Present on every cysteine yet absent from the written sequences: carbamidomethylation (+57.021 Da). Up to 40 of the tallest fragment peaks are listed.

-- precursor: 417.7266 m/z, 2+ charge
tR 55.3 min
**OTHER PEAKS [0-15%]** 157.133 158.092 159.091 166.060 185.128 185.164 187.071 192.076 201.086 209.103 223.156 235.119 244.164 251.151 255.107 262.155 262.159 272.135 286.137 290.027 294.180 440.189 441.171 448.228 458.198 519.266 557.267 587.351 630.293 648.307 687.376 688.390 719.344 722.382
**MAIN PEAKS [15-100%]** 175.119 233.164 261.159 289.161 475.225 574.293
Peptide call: FLVGENR
Certainty: high
Modifications: none | Chemical formula: C37H59N11O11 | Mass error: -1.1 ppm | Bond coverage: 5 of 6 | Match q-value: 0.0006 | Protein match: Putative glutamate--cysteine ligase 2 (SPO2209, Q5LRC0) | Residues: 285-291 | Organism: Ruegeria pomeroyi | Precursor neutral mass: 833.439 Da
Fragment assignments:
158.092	y1-NH3
175.119	y1
187.071	int(GE)
233.164	a2
261.159	b2
272.135	y2-NH3
286.137	int(VGE)
289.161	y2
458.198	y4-NH3
475.225	y4
557.267	y5-NH3
574.293	y5
687.376	y6

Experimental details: Species in the dataset: Alteromonas macleodii and Ruegeria pomeroyi DSS-3. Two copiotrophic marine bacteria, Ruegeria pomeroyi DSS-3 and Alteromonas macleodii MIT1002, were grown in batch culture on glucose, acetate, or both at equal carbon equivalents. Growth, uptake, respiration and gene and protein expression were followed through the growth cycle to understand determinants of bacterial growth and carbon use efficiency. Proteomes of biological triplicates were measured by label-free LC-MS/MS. Conditions of this sample: strain: DSS-3; material: cells; medium: acetate. The proteins had been digested by trypsin. Source instrument: Orbitrap Fusion.